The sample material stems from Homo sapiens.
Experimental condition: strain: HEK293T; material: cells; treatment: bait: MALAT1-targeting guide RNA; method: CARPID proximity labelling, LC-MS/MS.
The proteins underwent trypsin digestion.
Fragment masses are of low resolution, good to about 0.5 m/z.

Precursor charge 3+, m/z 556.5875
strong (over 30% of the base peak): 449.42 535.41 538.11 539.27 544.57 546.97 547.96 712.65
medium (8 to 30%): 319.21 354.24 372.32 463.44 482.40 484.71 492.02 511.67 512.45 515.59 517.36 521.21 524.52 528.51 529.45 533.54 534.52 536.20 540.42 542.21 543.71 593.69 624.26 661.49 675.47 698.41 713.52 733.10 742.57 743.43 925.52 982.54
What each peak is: 319.21 [y3], 482.40 [y4], 539.27 [y5], 372.32 [y7(2+)], 624.26 [y11(2+)], 742.57 [y13(2+)], 925.52 [b8], 463.44 [b8(2+)], 982.54 [b9], 492.02 [b9(2+)], 593.69 [b11(2+)], 675.47 [b12(2+)], 521.21 [y5-18], 540.42 [y5+i]
Top hit: IAVHPDYQ[Deamidated]GM[Oxidation]GYGSR [0.95]
Mods: deamidation on Q8 and oxidation on M10
Chemical formula: C72H106N20O24S
Theoretical neutral mass: 1666.7410 Da
Mass error: -0.2 ppm
Share of listed intensity explained: 31%
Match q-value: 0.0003
Organism: Homo sapiens
Residues whose order the peaks leave open: I1-A2, V3-H4, P5-Q8, G13-R15